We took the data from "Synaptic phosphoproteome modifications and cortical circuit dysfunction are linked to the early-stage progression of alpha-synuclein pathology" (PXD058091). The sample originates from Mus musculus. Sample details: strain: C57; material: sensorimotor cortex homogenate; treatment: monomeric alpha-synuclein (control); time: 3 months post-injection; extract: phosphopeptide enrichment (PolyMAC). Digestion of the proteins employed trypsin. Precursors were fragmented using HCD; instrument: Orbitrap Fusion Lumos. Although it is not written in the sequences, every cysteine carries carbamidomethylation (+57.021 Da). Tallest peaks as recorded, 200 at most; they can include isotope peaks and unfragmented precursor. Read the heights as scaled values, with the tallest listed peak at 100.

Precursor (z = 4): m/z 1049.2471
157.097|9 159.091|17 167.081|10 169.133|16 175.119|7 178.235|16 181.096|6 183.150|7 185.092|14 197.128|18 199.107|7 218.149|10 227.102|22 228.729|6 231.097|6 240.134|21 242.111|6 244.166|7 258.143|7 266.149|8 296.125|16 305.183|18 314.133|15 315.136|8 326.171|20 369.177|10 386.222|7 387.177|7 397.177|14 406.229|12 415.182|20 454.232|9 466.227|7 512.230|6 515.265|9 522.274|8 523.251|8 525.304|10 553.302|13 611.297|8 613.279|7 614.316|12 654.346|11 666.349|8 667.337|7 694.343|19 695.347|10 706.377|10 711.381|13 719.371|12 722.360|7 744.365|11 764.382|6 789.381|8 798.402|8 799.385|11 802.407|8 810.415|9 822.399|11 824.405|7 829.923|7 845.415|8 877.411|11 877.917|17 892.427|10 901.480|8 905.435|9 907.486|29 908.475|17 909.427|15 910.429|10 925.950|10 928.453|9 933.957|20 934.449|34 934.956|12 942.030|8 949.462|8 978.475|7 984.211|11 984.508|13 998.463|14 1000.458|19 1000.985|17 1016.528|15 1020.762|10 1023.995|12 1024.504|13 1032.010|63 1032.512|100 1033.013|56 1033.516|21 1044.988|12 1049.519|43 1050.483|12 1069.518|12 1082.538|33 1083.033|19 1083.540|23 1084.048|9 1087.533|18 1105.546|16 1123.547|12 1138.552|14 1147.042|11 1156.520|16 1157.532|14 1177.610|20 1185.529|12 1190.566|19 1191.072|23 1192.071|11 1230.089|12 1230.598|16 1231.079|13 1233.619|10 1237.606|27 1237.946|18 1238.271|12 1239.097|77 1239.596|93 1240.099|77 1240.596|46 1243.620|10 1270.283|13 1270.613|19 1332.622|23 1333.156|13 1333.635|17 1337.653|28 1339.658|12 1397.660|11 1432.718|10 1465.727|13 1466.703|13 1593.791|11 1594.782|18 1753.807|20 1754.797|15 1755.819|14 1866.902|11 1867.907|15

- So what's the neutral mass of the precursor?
  That works out to 4192.959 Da: (m/z − 1.00728) × 4.

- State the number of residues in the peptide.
  It has 37 residues.

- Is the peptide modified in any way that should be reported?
  Yes; phosphorylation on S8.

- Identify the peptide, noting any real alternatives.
  EEKPEVQS[Phospho]PVKAEWPSETPVLCQQCGGRPGVTFTSAK (firm)

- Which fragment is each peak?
  y19^2+ M+1: 1032.51
y23^2+ M+1: 1239.60
y23^2+: 1239.10
y23^2+ M+2: 1240.10
y19^2+: 1032.01
y19^2+ M+2: 1033.01
y23^2+ M+3: 1240.60
y20^2+: 1082.54
y9: 907.49
y13: 1337.65
y33^3+: 1237.61
y22^2+ M+1: 1191.07
y20^2+ M+2: 1083.54
int GVT-H2O: 240.13
y19^2+ M+3: 1033.52
int PEV: 326.17
y16: 1753.81
int PSET: 415.18
y12: 1177.61
y17^2+: 933.96
b6-H2O: 694.34
y22^2+: 1190.57
y20^2+ M+1: 1083.03
y3: 305.18
y15 M+1: 1594.78
y33^3+ M+1: 1237.95
immonium W: 159.09
y16^2+ M+1: 877.92
y23-H2O^2+ M+1: 1230.60
int PSE-H2O: 296.13
b10-H3PO4: 1105.55
b8-H3PO4: 909.43
y16 M+1: 1754.80
y17 M+1: 1867.91
int PSE: 314.13
b3-H2O^2+: 185.09
y21-NH3^2+: 1138.55
y14: 1465.73
int PVKAEW: 711.38
y5: 553.30
y33^3+ M+2: 1238.27
y4: 406.23
y23-H2O^2+: 1230.09
precursor-NH3^4+: 1044.99
b10-H2O: 1185.53
y6: 654.35
y16^2+: 877.41
y21^2+: 1147.04
y17: 1866.90
b7-H2O: 822.40
y15: 1593.79
int PVKAE: 525.30
b6-H2O M+1: 695.35
y2: 218.15
b3-H2O: 369.18
b8-H3PO4 M+1: 910.43
y20^2+ M+3: 1084.05
b14-H3PO4^2+: 810.42
int PEVQ: 454.23
int GVT: 258.14
b5: 613.28
b4-H2O: 466.23
a2: 231.10

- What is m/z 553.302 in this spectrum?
  The signal at m/z 553.302 corresponds to y5, namely the last 5 residues (FTSAK), charge 1+.